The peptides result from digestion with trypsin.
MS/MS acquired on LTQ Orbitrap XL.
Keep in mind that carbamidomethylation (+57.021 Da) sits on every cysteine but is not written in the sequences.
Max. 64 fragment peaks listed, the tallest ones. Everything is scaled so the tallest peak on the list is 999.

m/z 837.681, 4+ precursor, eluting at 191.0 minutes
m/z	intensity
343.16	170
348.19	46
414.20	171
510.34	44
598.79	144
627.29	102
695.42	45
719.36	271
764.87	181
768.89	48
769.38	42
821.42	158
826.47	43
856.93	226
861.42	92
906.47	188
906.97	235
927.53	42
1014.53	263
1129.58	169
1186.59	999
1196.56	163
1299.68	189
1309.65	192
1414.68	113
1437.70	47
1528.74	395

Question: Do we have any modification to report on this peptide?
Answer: None.

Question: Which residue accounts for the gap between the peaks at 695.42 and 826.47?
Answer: They sit 131.05 apart, and that matches methionine (M) (residue mass 131.04).

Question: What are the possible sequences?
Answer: ALYTQGYRQDLQVVAINDLGDSTMNAHLLK
ID confidence: very strong

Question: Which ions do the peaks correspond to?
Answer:
- int. IND, 343.16
- b3, 348.19
- int. AIND, 414.20
- y4, 510.34
- b10^2, 598.79
- y6, 695.42
- b12^2, 719.36
- y14^2, 764.87
- b13^2, 768.89
- y15^2, 821.42
- y7, 826.47
- y16^2, 856.93
- y17^2, 906.47
- y17^2 13C, 906.97
- y9, 1014.53
- y10, 1129.58
- y11, 1186.59
- b10, 1196.56
- y12, 1299.68
- b11, 1309.65
- y13, 1414.68
- b12, 1437.70
- y14, 1528.74

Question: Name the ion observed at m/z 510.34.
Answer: The identity of the m/z 510.34 peak is y4: the last 4 residues (HLLK), charge 1+.

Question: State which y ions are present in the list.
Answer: y4, y6, y7, y9, y10, y11, y12, y13, y14, y15, y16 and y17.

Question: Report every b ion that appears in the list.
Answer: b3, b10, b11, b12 and b13.

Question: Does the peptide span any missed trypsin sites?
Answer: The peptide has 1, after R8.